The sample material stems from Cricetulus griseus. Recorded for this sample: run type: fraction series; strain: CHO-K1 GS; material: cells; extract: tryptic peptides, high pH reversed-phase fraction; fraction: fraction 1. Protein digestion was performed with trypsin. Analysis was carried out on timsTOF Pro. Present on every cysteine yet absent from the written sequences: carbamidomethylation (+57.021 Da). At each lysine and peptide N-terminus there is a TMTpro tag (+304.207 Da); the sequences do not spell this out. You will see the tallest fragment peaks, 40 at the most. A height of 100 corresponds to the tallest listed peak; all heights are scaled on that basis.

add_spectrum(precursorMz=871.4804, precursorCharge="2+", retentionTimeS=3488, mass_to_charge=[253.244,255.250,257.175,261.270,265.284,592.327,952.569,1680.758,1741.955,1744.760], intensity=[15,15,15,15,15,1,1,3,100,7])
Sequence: SAEAGAVGEQSK (prob. 0.60)
Neutral mass: 1740.946 Da
Assigned peaks: b3 = 592.33, parent = 1741.96